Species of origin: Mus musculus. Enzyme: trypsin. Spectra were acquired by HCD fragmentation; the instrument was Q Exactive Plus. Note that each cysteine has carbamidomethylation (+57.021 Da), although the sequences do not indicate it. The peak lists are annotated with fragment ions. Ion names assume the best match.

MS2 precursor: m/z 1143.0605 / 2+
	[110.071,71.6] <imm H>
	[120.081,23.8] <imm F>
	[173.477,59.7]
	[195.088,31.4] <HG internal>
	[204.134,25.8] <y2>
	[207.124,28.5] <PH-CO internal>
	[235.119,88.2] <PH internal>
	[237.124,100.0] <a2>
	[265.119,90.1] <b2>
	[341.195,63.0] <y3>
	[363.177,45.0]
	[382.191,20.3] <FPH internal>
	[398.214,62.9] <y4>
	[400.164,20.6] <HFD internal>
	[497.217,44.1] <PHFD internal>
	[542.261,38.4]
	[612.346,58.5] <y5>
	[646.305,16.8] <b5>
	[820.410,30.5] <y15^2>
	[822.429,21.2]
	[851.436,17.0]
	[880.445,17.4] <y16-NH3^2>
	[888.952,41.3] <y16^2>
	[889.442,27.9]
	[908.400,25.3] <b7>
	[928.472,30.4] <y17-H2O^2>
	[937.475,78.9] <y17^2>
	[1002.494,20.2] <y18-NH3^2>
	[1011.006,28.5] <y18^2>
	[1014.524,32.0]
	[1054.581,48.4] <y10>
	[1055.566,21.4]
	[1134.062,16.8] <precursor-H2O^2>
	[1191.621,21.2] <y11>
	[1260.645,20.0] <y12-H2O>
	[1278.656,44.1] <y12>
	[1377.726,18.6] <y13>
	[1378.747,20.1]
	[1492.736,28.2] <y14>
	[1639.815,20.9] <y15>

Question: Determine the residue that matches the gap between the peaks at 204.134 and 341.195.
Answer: The gap amounts to 137.061; the matching residue is histidine (H) at residue mass 137.059.

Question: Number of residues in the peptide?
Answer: The peptide is 20 residues long.

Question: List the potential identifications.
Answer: TYFPHFDVSHGSAQVK(+86.04)GHGK
Certainty: very likely

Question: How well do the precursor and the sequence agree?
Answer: We calculate m/z 1143.0585, so the error is +1.7 ppm.

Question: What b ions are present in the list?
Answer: b2, b5 and b7.